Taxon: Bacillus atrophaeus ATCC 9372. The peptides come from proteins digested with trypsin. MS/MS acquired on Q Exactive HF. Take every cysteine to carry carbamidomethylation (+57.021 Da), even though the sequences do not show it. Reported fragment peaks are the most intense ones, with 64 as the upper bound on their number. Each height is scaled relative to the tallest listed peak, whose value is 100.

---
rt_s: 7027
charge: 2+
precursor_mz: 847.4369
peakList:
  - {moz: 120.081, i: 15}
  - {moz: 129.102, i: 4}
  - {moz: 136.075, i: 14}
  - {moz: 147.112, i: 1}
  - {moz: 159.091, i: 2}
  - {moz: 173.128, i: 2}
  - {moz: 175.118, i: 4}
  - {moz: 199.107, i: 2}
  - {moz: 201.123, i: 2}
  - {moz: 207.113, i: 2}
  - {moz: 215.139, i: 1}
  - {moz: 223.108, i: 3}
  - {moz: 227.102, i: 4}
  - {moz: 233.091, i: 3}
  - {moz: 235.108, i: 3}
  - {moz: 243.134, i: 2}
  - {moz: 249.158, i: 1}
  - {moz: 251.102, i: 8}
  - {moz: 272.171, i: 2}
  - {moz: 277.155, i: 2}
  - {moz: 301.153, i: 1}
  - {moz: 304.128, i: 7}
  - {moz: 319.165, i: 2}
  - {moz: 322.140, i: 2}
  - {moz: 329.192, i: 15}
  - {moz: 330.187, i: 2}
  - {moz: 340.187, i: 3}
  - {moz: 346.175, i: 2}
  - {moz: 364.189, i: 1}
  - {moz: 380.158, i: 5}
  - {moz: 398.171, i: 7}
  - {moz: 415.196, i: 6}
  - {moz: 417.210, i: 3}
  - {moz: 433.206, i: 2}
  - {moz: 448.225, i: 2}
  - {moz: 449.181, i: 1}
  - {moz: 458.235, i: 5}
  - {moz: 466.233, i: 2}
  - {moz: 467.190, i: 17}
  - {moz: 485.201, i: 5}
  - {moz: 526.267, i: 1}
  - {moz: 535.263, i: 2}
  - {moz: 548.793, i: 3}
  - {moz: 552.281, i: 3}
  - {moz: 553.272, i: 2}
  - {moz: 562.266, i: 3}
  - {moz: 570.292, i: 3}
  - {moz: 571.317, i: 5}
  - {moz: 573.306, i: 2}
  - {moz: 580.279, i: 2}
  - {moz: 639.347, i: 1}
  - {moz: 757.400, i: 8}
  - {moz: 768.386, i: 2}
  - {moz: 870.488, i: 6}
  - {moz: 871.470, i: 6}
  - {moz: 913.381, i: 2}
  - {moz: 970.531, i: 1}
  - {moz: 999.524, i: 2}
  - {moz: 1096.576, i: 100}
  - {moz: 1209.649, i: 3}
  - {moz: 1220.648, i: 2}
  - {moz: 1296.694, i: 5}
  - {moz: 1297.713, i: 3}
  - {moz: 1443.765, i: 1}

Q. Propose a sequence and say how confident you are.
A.
1. YSFSIPEIWIEPGR, 0.99

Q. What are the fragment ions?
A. 120.08 is F immonium | 136.08 is Y immonium | 159.09 is W immonium | 173.13 is internal SI-CO | 175.12 is y1 | 199.11 is internal PE-CO | 201.12 is internal SI | 207.11 is internal SF-CO | 215.14 is internal EI-CO | 223.11 is a2 | 227.10 is internal PE | 233.09 is b2-H2O | 235.11 is internal SF | 243.13 is internal EI | 251.10 is b2 | 304.13 is internal SFS-H2O | 322.14 is internal SFS | 329.19 is y3 | 340.19 is internal IPE | 380.16 is b3-H2O | 398.17 is b3 | 458.24 is y4 | 467.19 is b4-H2O | 485.20 is b4 | 526.27 is internal PEIW | 548.79 is y9^2+ | 571.32 is y5 | 580.28 is b5-H2O | 639.35 is internal PEIWI | 757.40 is y6 | 768.39 is internal PEIWIE | 870.49 is y7 | 999.52 is y8 | 1096.58 is y9 | 1209.65 is y10 | 1296.69 is y11 | 1443.77 is y12